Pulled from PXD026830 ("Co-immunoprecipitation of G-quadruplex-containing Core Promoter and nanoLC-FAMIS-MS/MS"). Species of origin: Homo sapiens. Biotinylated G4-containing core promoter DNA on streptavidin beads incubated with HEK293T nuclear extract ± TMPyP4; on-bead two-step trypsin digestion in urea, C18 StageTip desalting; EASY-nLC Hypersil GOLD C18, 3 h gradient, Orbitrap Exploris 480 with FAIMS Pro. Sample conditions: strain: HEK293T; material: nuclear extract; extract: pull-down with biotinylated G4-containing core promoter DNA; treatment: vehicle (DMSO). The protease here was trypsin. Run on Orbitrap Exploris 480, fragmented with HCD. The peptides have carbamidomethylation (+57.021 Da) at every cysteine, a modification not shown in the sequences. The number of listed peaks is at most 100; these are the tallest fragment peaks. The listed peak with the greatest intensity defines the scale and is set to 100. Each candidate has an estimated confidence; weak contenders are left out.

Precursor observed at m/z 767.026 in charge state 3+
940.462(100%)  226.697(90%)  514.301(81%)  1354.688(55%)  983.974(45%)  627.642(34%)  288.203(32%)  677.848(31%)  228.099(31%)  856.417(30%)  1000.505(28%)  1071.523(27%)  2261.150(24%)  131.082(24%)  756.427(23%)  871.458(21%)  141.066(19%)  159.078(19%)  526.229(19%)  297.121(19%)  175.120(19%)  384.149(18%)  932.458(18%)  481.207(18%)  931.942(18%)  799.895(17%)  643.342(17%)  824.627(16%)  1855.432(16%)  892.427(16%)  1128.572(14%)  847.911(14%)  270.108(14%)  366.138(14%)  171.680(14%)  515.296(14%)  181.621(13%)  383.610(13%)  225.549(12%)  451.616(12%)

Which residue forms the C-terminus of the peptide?
Arginine, symbol R.

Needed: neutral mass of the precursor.
With 1.00728 as the proton mass, (m/z − 1.00728) × 3 = 2298.056 Da.

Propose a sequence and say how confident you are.
GTSSSPANNEPEKEDLEPEIR, high, 99%

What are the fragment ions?
131.082 [a2], 141.066 [b2-18], 159.078 [b2], 175.120 [y1], 228.099 [b3-18], 288.203 [y2], 514.301 [y4], 526.229 [int. PANNE], 643.342 [y5], 677.848 [y11^2], 756.427 [y6], 847.911 [y14-17^2], 856.417 [y14^2], 871.458 [y7], 931.942 [y16-17^2], 940.462 [y16^2], 983.974 [y17^2], 1000.505 [y8], 1354.688 [y11]

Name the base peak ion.
The peak at m/z 940.462 is assigned to y16^2, which represents the last 16 residues (PANNEPEKEDLEPEIR), charge 2+.

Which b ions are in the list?
b2.

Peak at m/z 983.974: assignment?
The ion at m/z 983.974 is y17^2, corresponding to the last 17 residues (SPANNEPEKEDLEPEIR), charge 2+.

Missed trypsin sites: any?
1 missed: after K13.